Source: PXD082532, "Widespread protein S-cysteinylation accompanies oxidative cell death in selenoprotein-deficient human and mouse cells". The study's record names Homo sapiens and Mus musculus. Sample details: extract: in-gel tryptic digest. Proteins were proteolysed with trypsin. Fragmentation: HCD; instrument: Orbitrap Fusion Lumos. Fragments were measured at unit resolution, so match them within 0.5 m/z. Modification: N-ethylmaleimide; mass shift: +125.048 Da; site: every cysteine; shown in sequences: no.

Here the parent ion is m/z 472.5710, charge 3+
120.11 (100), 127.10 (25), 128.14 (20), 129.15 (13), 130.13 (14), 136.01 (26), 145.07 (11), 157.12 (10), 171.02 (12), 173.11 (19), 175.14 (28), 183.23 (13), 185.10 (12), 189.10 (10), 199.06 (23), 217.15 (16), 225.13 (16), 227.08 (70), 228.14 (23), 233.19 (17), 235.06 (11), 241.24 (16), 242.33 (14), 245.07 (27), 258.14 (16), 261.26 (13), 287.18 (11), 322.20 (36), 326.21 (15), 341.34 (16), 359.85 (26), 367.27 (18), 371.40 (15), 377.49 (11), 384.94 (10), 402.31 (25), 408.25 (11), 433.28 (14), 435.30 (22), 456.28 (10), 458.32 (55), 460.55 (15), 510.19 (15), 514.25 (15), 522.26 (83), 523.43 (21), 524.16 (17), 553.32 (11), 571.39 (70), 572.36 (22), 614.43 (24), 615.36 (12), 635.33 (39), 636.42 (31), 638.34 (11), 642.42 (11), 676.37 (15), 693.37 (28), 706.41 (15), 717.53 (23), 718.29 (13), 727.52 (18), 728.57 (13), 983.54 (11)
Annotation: imm F 120.11; y4 522.26; y5 635.33; y2 322.20; y1 175.14; imm Y 136.01; y3 435.30; y4 M+1 523.43; b2 173.11; y6 706.41; b4 433.28; y8 983.54; a2 145.07; y1-H2O 157.12
Best hit: GDFLNYALSLM(ox)R
Conf.: 0.99
Lower-ranked matches: nothing close
Modifications: oxidation on M11
Formula: C63H98N16O19S
Bond coverage: 8 of 11
Precursor neutral mass: 1414.691 Da
Order not fixed by the main ion series: G1-D2, F3-L4, N5-Y6